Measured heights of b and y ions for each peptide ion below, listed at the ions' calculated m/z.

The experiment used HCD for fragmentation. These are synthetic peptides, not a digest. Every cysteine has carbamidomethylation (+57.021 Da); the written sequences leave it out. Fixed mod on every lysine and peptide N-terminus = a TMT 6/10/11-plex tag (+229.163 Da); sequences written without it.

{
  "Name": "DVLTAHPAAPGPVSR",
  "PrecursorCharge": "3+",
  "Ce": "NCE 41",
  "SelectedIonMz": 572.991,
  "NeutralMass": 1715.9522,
  "ms2": [[175.119, 16, "y1"], [229.640, 2, "y4++"], [262.151, 4, "y2"], [306.677, 13, "y6++"], [345.197, 30, "b1"], [361.219, 1, "y3"], [426.240, 2, "y9++"], [433.750, 20, "b6++"], [444.266, 48, "b2"], [458.272, 10, "y4"], [482.277, 4, "b7++"], [515.294, 20, "y5"], [517.795, 6, "b8++"], [553.314, 7, "b9++"], [557.350, 56, "b3"], [612.346, 100, "y6"], [658.397, 94, "b4"], [683.383, 40, "y7"], [729.434, 89, "b5"], [754.421, 41, "y8"], [851.473, 91, "y9"], [866.493, 8, "b6"], [988.532, 2, "y10"], [1059.569, 1, "y11"]]
}

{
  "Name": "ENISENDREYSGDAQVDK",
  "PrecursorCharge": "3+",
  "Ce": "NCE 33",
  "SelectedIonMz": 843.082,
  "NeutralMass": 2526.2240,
  "ms2": [[376.276, 50, "y1"], [748.881, 33, "y11++"], [789.467, 50, "y5"], [869.890, 100, "b13++"], [1076.485, 33, "b17++"]]
}

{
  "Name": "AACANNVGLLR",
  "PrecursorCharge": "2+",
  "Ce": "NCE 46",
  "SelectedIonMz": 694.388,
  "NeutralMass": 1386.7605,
  "ms2": [[175.119, 100, "y1"], [288.203, 12, "y2"], [301.207, 61, "b1"], [372.244, 45, "b2"], [401.287, 4, "y3"], [458.309, 14, "y4"], [532.275, 63, "b3"], [557.377, 10, "y5"], [603.312, 35, "b4"], [671.420, 5, "y6"], [717.355, 46, "b5"], [785.463, 4, "y7"], [831.398, 42, "b6"], [856.500, 7, "y8"], [930.466, 6, "b7"], [987.488, 8, "b8"], [1016.531, 4, "y9"], [1087.568, 5, "y10"]]
}

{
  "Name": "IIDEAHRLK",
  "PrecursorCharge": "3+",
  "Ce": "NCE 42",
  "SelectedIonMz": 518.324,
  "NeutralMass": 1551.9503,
  "ms2": [[323.234, 10, "y3++"], [343.254, 49, "b1"], [376.276, 95, "y1"], [391.764, 8, "y4++"], [427.282, 46, "y5++"], [454.756, 4, "b6++"], [456.338, 19, "b2"], [489.360, 75, "y2"], [491.803, 84, "y6++"], [532.806, 10, "b7++"], [549.317, 6, "y7++"], [571.365, 100, "b3"], [605.859, 26, "y8++"], [700.408, 70, "b4"], [771.445, 33, "b5"], [908.504, 10, "b6"], [1097.626, 5, "y7"], [1210.711, 5, "y8"]]
}

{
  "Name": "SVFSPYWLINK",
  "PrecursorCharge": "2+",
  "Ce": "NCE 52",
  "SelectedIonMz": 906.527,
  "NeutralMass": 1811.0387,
  "ms2": [[317.202, 100, "b1"], [376.276, 11, "y1"], [416.271, 51, "b2"], [490.319, 8, "y2"], [563.339, 26, "b3"], [603.403, 3, "y3"], [650.371, 21, "b4"], [716.487, 2, "y4"], [910.487, 4, "b6"]]
}

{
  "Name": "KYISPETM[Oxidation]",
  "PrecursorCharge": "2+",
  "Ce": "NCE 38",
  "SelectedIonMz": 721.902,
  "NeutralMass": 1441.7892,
  "ms2": [[166.053, 26, "y1"], [267.101, 41, "y2"], [475.807, 89, "b4++"], [493.196, 23, "y4"], [524.334, 6, "b5++"], [580.228, 7, "y5"], [587.428, 27, "b1"], [588.855, 100, "b6++"], [639.379, 42, "b7++"], [750.491, 29, "b2"], [863.576, 33, "b3"], [950.608, 38, "b4"], [1176.703, 12, "b6"], [1277.751, 2, "b7"]]
}

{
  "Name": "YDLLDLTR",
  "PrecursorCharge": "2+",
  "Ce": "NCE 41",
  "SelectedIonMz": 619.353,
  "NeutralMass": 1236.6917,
  "ms2": [[175.119, 78, "y1"], [276.167, 11, "y2"], [389.251, 96, "y3"], [393.234, 16, "b1"], [504.278, 8, "y4"], [508.260, 84, "b2"], [617.362, 5, "y5"], [621.345, 49, "b3"], [730.446, 43, "y6"], [734.429, 19, "b4"], [845.473, 11, "y7"], [849.456, 100, "b5"], [962.540, 6, "b6"]]
}

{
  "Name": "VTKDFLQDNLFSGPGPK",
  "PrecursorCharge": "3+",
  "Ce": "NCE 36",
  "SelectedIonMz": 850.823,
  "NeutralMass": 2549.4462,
  "ms2": [[237.168, 4, "y2++"], [314.205, 13, "y4++"], [329.239, 10, "b1"], [342.716, 4, "y5++"], [376.276, 10, "y1"], [394.276, 2, "b3++"], [430.286, 3, "b2"], [451.789, 51, "b4++"], [459.766, 1, "y7++"], [473.328, 35, "y2"], [525.323, 18, "b5++"], [530.350, 21, "y3"], [581.865, 17, "b6++"], [627.403, 53, "y4"], [645.895, 20, "b7++"], [684.424, 50, "y5"], [703.408, 80, "b8++"], [751.414, 3, "y12++"], [760.430, 100, "b9++"], [771.456, 59, "y6"], [787.544, 2, "b3"], [816.972, 47, "b10++"], [890.506, 16, "b11++"], [902.571, 11, "b4"], [918.525, 36, "y7"], [934.022, 8, "b12++"], [962.533, 7, "b13++"], [1031.609, 7, "y8"], [1039.570, 1, "b15++"], [1049.640, 6, "b5"], [1111.615, 4, "y16++"], [1145.652, 12, "y9"], [1162.724, 8, "b6"], [1260.679, 6, "y10"], [1290.782, 4, "b7"], [1388.737, 4, "y11"], [1405.809, 7, "b8"], [1501.821, 1, "y12"], [1519.852, 6, "b9"], [1632.936, 3, "b10"], [1648.890, 3, "y13"], [1780.005, 1, "b11"]]
}